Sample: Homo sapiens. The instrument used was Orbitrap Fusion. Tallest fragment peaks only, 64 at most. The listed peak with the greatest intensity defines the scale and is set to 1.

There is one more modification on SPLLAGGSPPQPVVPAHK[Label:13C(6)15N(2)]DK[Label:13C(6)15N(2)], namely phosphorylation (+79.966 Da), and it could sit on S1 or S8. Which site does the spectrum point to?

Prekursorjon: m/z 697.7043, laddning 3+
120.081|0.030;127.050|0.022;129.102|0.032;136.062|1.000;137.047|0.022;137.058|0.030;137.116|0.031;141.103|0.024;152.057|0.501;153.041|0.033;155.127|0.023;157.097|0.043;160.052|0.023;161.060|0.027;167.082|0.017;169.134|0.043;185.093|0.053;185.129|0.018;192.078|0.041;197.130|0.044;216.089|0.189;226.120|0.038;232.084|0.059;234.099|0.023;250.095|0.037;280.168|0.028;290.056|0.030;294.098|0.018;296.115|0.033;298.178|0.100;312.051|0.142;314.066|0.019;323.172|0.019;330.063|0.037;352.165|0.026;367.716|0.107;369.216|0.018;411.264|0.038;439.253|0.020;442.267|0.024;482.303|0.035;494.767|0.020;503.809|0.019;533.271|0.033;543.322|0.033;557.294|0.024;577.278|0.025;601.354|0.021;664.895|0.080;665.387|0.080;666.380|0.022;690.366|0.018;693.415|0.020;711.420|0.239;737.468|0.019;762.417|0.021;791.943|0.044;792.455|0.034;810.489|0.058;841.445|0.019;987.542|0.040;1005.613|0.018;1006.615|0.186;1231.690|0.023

The assignment to S8 agrees with b2 at 185.093, b3 at 298.178 and b4 at 411.264, while the assignment to S1 does not. Modification site S8, peptide SPLLAGGS[Phospho]PPQPVVPAHK[Label:13C(6)15N(2)]DK[Label:13C(6)15N(2)].

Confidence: 99%
Annotation:
y1 +K[Label:13C(6)15N(2)]	155.13
y4 +HK[Label:13C(6)15N(2)]D	543.32
y6 +PA	711.42
y7 +V	810.49
y9 +PV	1006.62
y9++	503.81
y12++ +PPQ	664.90
b2 +SP	185.09
b3 +L	298.18
b4 +L	411.26
b5 +A	482.30
y1-H2O	137.12
y6-H2O	693.42
y16-H3PO4++	791.94
b2-H2O	167.08
b3-H2O	280.17
b9-H3PO4	762.42
b11-H3PO4	987.54
a2	157.10
int PPQ	323.17
int PAHK[Label:13C(6)15N(2)]	442.27
int PAHK[Label:13C(6)15N(2)]D	557.29
int PVVPAH	601.35
y12++ isotope	665.39
y16-H3PO4++ isotope	792.46